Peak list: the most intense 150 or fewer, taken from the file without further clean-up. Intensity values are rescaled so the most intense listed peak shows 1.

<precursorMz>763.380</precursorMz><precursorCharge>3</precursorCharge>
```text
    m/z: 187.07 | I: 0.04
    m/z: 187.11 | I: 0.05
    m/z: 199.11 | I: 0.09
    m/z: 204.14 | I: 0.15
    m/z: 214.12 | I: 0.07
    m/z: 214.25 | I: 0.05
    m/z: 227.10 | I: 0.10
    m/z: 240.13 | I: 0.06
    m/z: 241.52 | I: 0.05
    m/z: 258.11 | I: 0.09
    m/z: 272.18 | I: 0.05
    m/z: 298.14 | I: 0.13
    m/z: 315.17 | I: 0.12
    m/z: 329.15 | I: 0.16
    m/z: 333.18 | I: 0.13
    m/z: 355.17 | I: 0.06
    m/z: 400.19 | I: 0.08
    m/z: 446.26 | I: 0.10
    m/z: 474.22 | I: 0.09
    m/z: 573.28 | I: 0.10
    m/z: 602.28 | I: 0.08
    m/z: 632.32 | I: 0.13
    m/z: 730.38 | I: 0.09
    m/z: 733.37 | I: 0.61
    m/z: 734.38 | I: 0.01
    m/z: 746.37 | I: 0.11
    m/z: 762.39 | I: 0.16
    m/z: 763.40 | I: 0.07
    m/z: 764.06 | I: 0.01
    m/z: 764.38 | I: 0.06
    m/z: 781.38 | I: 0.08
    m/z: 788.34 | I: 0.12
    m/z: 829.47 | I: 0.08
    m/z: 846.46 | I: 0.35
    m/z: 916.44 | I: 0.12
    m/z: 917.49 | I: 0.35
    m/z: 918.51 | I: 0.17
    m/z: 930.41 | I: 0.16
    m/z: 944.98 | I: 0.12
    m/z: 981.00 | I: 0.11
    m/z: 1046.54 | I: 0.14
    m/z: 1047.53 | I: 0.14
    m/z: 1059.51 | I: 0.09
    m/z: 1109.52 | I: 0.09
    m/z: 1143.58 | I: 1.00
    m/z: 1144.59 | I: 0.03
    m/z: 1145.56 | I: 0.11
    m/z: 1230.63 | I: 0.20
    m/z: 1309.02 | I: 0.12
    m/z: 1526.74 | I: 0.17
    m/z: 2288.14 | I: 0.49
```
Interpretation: AAADAGKTEDKSPEAITADLEK[Carbamidomethyl] (confidence 0.70)
Explained peaks: y10 1143.58, y6 733.37, parent 2288.14, y8 917.49, y7 846.46, y11 1230.63, b10 930.41, b4 329.15, y1 204.14, y9 1046.54, y5 632.32, int PEA 298.14, y2 333.18, y17++ 944.98, y2-H2O 315.17, b12 1145.56, b12++ 573.28, int PE 227.10, y3 446.26, int PE-CO 199.11, int AAD 258.11, int KTED 474.22, b5 400.19, b3 214.12, y1-NH3 187.11, int AD 187.07, y10 M+1 1144.59, y6 M+1 734.38

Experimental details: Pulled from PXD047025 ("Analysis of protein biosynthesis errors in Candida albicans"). The sample analysed here came from Candida albicans. enzyme=trypsin. Instrument of acquisition: Q Exactive.